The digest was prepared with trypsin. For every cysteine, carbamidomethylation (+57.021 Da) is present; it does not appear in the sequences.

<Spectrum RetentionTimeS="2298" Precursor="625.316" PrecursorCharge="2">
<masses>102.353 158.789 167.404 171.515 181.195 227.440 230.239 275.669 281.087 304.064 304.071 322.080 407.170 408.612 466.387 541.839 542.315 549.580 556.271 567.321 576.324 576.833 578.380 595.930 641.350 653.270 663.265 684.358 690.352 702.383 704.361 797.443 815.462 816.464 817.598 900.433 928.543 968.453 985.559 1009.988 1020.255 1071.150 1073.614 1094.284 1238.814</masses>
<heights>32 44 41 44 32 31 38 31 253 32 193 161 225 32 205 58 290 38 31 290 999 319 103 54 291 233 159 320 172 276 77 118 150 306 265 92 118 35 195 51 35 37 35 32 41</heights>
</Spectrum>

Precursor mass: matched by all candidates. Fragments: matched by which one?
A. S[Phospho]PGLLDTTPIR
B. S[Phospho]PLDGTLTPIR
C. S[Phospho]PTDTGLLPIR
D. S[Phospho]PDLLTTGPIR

(A)

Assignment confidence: 99%
What each peak is:
576.324: parent-H3PO4 2+
684.358: y6-H2O
702.383: y6
985.559: y9
304.071: b3-H2O
322.080: b3
663.265: b6
815.462: y7
797.443: y7-H2O
928.543: y8